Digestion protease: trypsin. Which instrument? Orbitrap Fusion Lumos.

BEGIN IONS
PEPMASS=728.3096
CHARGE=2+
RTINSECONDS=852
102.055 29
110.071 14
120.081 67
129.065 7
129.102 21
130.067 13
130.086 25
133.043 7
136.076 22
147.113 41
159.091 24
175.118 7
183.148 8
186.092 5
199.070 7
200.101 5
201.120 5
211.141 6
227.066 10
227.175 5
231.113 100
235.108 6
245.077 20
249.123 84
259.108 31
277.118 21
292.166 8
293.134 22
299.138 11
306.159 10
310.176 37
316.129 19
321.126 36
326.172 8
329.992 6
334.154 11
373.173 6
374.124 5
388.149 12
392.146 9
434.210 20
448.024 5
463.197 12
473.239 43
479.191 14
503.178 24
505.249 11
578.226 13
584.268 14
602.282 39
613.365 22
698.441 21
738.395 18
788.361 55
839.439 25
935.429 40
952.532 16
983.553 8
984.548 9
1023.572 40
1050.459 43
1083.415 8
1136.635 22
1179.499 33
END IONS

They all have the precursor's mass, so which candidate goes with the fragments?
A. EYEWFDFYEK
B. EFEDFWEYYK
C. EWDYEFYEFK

Best fit: B
Matched ions (b and y): 1 for A, 9 for B and 2 for C.

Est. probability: 0.99
Peaks accounted for: 102.06 is a1; 120.08 is Imm-F; 129.10 is y1-H2O; 130.09 is y1-NH3; 136.08 is Imm-Y; 147.11 is y1; 159.09 is Imm-W; 227.07 is internal-ED-H2O; 245.08 is internal-ED; 249.12 is a2; 259.11 is b2-H2O; 277.12 is b2; 292.17 is y2-H2O; 306.16 is internal-FW-CO; 310.18 is y2; 316.13 is internal-WE; 334.15 is internal-FW; 388.15 is b3-H2O; 392.15 is internal-FED; 463.20 is internal-FWE; 473.24 is y3; 479.19 is internal-WEY; 503.18 is b4-H2O; 578.23 is internal-EDFW; 584.27 is y4-H2O; 602.28 is y4; 788.36 is y5; 935.43 is y6; 1050.46 is y7; 1179.50 is y8